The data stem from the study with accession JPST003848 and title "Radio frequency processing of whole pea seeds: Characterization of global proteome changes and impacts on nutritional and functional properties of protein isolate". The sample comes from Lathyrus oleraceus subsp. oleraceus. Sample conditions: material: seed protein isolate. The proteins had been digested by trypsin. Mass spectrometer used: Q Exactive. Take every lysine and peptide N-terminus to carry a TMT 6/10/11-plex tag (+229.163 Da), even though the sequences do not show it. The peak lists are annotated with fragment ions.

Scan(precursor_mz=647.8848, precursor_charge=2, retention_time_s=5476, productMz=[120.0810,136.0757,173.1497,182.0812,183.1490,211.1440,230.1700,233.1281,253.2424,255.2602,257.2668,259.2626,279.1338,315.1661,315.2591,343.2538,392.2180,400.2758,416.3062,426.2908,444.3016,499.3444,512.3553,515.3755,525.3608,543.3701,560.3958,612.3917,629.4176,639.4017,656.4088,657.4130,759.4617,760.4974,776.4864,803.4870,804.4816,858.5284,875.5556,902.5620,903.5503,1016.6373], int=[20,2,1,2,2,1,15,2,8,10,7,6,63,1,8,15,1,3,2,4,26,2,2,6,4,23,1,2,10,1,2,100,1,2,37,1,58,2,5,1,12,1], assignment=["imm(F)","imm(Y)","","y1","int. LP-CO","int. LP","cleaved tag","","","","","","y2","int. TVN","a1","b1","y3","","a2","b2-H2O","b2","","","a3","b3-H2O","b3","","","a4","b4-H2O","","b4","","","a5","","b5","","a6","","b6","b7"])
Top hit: LTVNFVLPY
P(correct): 99%
Could also be: none close
Modifications: only the fixed ones | Explained intensity: 89% | Bonds covered: 8 of 8 | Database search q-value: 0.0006 | Residues the ladder does not order: none